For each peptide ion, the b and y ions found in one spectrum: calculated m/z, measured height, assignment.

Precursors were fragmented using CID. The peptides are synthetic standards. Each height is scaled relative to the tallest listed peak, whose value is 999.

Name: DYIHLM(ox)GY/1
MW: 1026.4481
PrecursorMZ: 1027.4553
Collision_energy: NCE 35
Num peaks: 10
386.138 27 y3
392.182 13 b3
499.222 43 y4
529.241 517 b4
636.281 587 y5
642.325 999 b5
749.365 181 y6
789.360 952 b6
846.381 368 b7
912.428 225 y7

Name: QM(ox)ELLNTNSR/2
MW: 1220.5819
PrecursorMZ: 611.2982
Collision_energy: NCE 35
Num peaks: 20
175.119 19 y1
262.151 79 y2
276.101 44 b2
296.146 2 y5++
376.194 139 y3
405.144 32 b3
409.230 13 y7++
477.242 387 y4
518.228 61 b4
547.269 165 y9++
591.284 999 y5
631.312 43 b5
704.369 780 y6
745.355 28 b6
817.453 201 y7
846.403 13 b7
946.495 210 y8
960.445 216 b8
1047.478 19 b9
1093.531 21 y9

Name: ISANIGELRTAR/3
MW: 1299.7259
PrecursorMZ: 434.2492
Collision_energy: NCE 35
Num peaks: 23
174.106 5 y3++
175.119 2 y1
201.123 89 b2
252.156 1 y4++
272.160 3 b3
308.698 50 y5++
347.204 2 y3
373.219 10 y6++
386.203 18 b4
401.730 177 y7++
458.272 41 y8++
477.772 1 b9++
499.287 16 b5
503.305 1 y4
515.294 121 y9++
528.296 1 b10++
550.812 999 y10++
556.309 2 b6
563.814 1 b11++
594.328 851 y11++
616.389 1 y5
685.352 3 b7
798.436 1 b8

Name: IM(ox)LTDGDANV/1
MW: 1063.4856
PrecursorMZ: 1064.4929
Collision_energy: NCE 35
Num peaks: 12
374.211 30 b3
475.215 113 y5
475.258 113 b4
590.242 421 y6
590.285 421 b5
647.307 67 b6
691.289 190 y7
762.334 518 b7
804.373 480 y8
833.371 494 b8
947.414 999 b9
951.409 37 y9

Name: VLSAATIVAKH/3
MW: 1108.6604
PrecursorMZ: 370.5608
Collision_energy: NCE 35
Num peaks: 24
156.077 12 y1
178.108 1 y3++
213.160 97 b2
227.642 7 y4++
284.172 5 y2
284.184 5 y5++
300.192 5 b3
334.708 3 y6++
355.209 7 y3
370.227 1 y7++
405.745 18 y8++
442.266 1 b5
449.261 999 y9++
454.277 16 y4
477.803 1 b10++
505.803 92 y10++
543.314 3 b6
567.361 4 y5
656.398 1 b7
668.409 3 y6
739.446 1 y7
755.466 1 b8
810.483 1 y8
826.503 1 b9

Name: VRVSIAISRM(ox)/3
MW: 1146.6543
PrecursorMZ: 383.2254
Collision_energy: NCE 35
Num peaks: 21
166.053 180 y1
205.097 51 y3++
256.177 12 b2
261.639 660 y4++
278.184 92 b5++
297.157 534 y5++
313.703 637 b6++
322.154 134 y2
353.699 72 y6++
355.245 346 b3
370.245 954 b7++
397.215 3 y7++
409.186 999 y3
413.761 117 b8++
442.277 64 b4
491.811 300 b9++
522.270 771 y4
555.361 460 b5
593.308 155 y5
626.398 594 b6
739.482 25 b7

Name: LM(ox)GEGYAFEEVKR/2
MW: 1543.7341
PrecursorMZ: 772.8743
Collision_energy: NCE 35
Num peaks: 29
261.127 89 b2
303.214 81 y2
318.148 35 b3
402.282 170 y3
404.222 3 y6++
447.191 118 b4
504.212 20 b5
521.272 33 y8++
531.325 273 y4
549.783 123 y9++
614.304 44 y10++
642.815 980 y11++
660.367 376 y5
667.276 63 b6
685.818 13 b12++
716.332 535 y12++
738.313 71 b7
807.436 673 y6
878.473 999 y7
885.381 56 b8
1014.424 70 b9
1041.536 294 y8
1098.558 958 y9
1143.466 57 b10
1227.600 107 y10
1242.535 93 b11
1284.622 915 y11
1370.630 66 b12
1431.657 3 y12

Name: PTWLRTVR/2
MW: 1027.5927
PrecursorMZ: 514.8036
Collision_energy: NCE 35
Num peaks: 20
175.119 590 y1
199.108 159 b2
266.172 33 y4++
274.187 109 y2
322.714 58 y5++
327.690 20 b5++
375.235 289 y3
378.214 54 b6++
385.187 119 b3
415.753 241 y6++
427.748 76 b7++
466.277 296 y7++
498.271 181 b4
531.336 63 y4
644.420 85 y5
654.372 160 b5
755.420 114 b6
830.500 78 y6
854.488 999 b7
931.547 41 y7

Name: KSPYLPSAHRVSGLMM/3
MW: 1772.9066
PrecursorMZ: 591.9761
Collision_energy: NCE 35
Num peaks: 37
216.134 23 b2
281.099 84 y2
295.171 4 b5++
313.187 10 b3
387.213 3 b7++
394.183 5 y3
397.207 14 y7++
451.204 17 y4
465.736 34 y8++
476.250 10 b4
491.261 31 b9++
501.255 10 y9++
538.236 32 y5
544.771 18 y10++
569.312 40 b10++
618.846 27 b11++
637.305 14 y6
649.839 24 y12++
662.362 63 b12++
686.387 5 b6
690.873 61 b13++
731.371 32 y13++
747.415 999 b14++
773.419 20 b7
779.897 724 y14++
793.406 43 y7
812.935 625 b15++
823.413 788 y15++
844.456 21 b8
930.465 26 y8
981.515 4 b9
1001.502 7 y9
1088.534 5 y10
1137.616 2 b10
1185.587 49 y11
1298.671 3 y12
1461.734 1 y13

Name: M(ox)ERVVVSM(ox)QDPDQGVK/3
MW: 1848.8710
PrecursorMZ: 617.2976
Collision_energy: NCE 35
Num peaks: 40
216.134 19 y4++
217.097 16 b3++
246.181 28 y2
266.631 6 b4++
277.085 17 b2
303.203 63 y3
316.165 32 b5++
322.174 104 y6++
365.699 85 b6++
379.688 20 y7++
409.215 15 b7++
431.261 72 y4
433.186 44 b3
482.733 150 b8++
517.235 450 y9++
532.255 145 b4
546.288 319 y5
546.762 319 b9++
560.751 334 y10++
604.276 999 b10++
610.285 199 y11++
631.323 364 b5
643.341 867 y6
652.802 37 b11++
659.819 38 y12++
709.353 47 y13++
710.316 78 b12++
730.392 563 b6
758.368 439 y7
774.345 327 b13++
787.404 99 y14++
817.424 227 b7
852.390 976 b15++
886.427 287 y8
964.459 114 b8
1033.462 20 y9
1092.518 7 b9
1120.494 69 y10
1207.545 31 b10
1219.562 19 y11